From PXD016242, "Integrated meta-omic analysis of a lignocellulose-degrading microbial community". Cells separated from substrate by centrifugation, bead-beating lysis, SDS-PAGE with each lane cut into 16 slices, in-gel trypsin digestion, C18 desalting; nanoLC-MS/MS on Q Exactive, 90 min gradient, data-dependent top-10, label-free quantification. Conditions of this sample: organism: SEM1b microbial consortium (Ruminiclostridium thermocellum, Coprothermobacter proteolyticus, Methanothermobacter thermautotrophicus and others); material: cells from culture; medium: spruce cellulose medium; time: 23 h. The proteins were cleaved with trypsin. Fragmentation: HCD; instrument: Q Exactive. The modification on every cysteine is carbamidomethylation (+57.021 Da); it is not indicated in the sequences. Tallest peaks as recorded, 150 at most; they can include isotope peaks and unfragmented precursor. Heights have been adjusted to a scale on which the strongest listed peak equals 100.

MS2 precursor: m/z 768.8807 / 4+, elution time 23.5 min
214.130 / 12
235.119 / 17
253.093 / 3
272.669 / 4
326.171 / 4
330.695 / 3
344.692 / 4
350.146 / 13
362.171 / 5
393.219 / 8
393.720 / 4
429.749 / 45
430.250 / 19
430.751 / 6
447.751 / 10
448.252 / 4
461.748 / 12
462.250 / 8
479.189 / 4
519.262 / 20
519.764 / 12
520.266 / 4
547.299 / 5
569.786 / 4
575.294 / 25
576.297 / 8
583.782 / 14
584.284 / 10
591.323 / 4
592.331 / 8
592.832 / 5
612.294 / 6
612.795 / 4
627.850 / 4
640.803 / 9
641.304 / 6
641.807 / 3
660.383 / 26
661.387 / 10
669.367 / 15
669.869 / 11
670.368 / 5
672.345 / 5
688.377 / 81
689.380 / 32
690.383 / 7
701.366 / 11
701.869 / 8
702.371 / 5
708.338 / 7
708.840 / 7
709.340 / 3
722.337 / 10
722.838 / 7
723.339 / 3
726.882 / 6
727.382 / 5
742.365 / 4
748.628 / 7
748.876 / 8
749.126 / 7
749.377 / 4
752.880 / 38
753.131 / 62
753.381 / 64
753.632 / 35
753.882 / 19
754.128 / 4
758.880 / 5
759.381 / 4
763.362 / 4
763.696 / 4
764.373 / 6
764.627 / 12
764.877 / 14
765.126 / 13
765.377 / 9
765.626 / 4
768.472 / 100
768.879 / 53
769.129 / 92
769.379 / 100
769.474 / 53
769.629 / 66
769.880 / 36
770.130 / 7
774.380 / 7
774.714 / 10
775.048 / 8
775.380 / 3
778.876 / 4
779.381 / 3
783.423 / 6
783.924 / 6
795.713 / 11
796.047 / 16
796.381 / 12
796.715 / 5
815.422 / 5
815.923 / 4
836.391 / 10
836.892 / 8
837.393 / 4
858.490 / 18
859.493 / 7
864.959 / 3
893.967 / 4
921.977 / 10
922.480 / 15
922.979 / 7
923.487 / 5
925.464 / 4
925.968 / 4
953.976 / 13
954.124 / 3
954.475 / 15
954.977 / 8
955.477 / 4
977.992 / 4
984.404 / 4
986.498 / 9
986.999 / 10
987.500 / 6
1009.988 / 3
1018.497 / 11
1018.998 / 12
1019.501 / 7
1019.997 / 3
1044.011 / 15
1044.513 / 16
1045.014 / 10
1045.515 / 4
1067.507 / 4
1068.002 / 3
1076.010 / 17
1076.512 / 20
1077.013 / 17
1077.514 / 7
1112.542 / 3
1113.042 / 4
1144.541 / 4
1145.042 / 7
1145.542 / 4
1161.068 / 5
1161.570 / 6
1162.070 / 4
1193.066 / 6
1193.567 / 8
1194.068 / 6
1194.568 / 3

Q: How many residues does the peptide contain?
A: 27 residues in total.

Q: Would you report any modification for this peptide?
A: Yes, namely oxidation on M16.

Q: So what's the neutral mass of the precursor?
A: It comes to 3071.494 Da, via (m/z − 1.00728) × 4.

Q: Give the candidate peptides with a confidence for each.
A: GRPTYIPHDEGGYLDM[Oxidation]APLDKGENVRR (99%)

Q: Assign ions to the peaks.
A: b2 at 214.130, int PH at 235.119, int HD at 253.093, y4²⁺ at 272.669, int PLD at 326.171, b6²⁺ at 344.692, int PHD at 350.146, int PTY at 362.171, b7²⁺ at 393.219, b7²⁺ M+1 at 393.720, y7²⁺ at 429.749, y7²⁺ M+1 at 430.250, y7²⁺ M+2 at 430.751, b8²⁺ at 461.748, b8²⁺ M+1 at 462.250, int PHDE at 479.189, b9²⁺ at 519.262, b9²⁺ M+1 at 519.764, b9²⁺ M+2 at 520.266, a5 at 547.299, b5 at 575.294, b5 M+1 at 576.297, b10²⁺ at 583.782, b10²⁺ M+1 at 584.284, y10²⁺ at 592.331, y10²⁺ M+1 at 592.832, b11²⁺ at 612.294, b11²⁺ M+1 at 612.795, y11²⁺ at 627.850, b12²⁺ at 640.803, b12²⁺ M+1 at 641.304, b12²⁺ M+2 at 641.807, a6 at 660.383, a6 M+1 at 661.387, y12-CH4SO²⁺ at 669.367, y12-CH4SO²⁺ M+1 at 669.869, y12-CH4SO²⁺ M+2 at 670.368, b6 at 688.377, b6 M+1 at 689.380, b6 M+2 at 690.383, y12²⁺ at 701.366, y12²⁺ M+1 at 701.869, y12²⁺ M+2 at 702.371, b13²⁺ at 722.337, b13²⁺ M+1 at 722.838, b13²⁺ M+2 at 723.339, y13-CH4SO²⁺ at 726.882, y13-CH4SO²⁺ M+1 at 727.382, prec-CH4SO⁴⁺ at 752.880, prec-CH4SO⁴⁺ M+1 at 753.131, prec-CH4SO⁴⁺ M+2 at 753.381, prec-CH4SO⁴⁺ M+3 at 753.632, y13²⁺ at 758.880, y13²⁺ M+1 at 759.381, y20³⁺ at 763.362, y20³⁺ M+1 at 763.696, prec-H2O⁴⁺ at 764.373, prec-NH3⁴⁺ at 764.627, prec-NH3⁴⁺ M+1 at 764.877, prec-NH3⁴⁺ M+2 at 765.126, prec-NH3⁴⁺ M+3 at 765.377, prec⁴⁺ at 768.879, prec⁴⁺ M+1 at 769.129, prec⁴⁺ M+2 at 769.379, prec⁴⁺ M+3 at 769.629, b14²⁺ at 778.876, b14²⁺ M+1 at 779.381, y14-CH4SO²⁺ at 783.423, y14-CH4SO²⁺ M+1 at 783.924, y21³⁺ at 795.713, y21³⁺ M+1 at 796.047, y21³⁺ M+2 at 796.381, y21³⁺ M+3 at 796.715, y14²⁺ at 815.422, y14²⁺ M+1 at 815.923, b15²⁺ at 836.391, b15²⁺ M+1 at 836.892, b15²⁺ M+2 at 837.393, y7 at 858.490, y7 M+1 at 859.493, y17-CH4SO²⁺ at 921.977, b8 at 922.480, b8 M+1 at 923.487, y16²⁺ at 925.464, y16²⁺ M+1 at 925.968, y17²⁺ at 953.976, y17²⁺ M+1 at 954.475, y17²⁺ M+2 at 954.977, y17²⁺ M+3 at 955.477, y18-CH4SO²⁺ at 986.498, y18-CH4SO²⁺ M+1 at 986.999, y18-CH4SO²⁺ M+2 at 987.500, y18-NH3²⁺ at 1009.988, y18²⁺ at 1018.497, y18²⁺ M+1 at 1018.998, y18²⁺ M+2 at 1019.501, y18²⁺ M+3 at 1019.997, y19-CH4SO²⁺ at 1044.011, y19-CH4SO²⁺ M+1 at 1044.513, y19-CH4SO²⁺ M+2 at 1045.014, y19-CH4SO²⁺ M+3 at 1045.515, y19-NH3²⁺ at 1067.507, y19-NH3²⁺ M+1 at 1068.002, y19²⁺ at 1076.010, y19²⁺ M+1 at 1076.512, y19²⁺ M+2 at 1077.013, y19²⁺ M+3 at 1077.514, y20-CH4SO²⁺ at 1112.542, y20-CH4SO²⁺ M+1 at 1113.042, y20²⁺ at 1144.541, y20²⁺ M+1 at 1145.042, y20²⁺ M+2 at 1145.542, y21-CH4SO²⁺ at 1161.068, y21-CH4SO²⁺ M+1 at 1161.570, y21-CH4SO²⁺ M+2 at 1162.070, y21²⁺ at 1193.066, y21²⁺ M+1 at 1193.567, y21²⁺ M+2 at 1194.068, y21²⁺ M+3 at 1194.568

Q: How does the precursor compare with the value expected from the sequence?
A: Theory gives m/z 768.8794; the error is then +1.7 ppm.